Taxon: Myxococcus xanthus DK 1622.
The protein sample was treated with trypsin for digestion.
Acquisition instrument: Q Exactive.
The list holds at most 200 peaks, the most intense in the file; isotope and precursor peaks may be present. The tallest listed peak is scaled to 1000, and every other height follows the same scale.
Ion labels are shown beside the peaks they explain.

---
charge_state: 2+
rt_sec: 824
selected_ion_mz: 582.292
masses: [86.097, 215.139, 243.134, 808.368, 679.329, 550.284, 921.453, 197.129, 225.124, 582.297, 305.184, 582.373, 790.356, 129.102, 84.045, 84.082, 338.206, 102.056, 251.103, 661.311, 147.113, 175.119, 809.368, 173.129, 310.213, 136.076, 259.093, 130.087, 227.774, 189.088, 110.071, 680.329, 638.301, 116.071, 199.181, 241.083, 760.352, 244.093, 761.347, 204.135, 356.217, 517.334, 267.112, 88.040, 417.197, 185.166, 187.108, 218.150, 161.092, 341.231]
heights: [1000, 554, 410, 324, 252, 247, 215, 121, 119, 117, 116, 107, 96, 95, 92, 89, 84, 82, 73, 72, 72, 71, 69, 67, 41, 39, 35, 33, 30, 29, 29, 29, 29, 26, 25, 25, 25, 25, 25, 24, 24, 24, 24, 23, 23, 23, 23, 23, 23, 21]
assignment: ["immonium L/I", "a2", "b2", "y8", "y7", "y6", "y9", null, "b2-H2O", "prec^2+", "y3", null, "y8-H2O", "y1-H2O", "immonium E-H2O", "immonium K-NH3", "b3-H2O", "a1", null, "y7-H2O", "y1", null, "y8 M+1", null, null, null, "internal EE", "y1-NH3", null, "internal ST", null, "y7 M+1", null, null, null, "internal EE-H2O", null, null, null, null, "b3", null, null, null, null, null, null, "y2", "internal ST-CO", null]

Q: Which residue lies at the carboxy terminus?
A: K = lysine.

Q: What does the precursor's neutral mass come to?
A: Evaluating 2 × (m/z − 1.00728) gives 1162.569 Da.

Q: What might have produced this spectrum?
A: ELIEEGSTSAK, probability 99%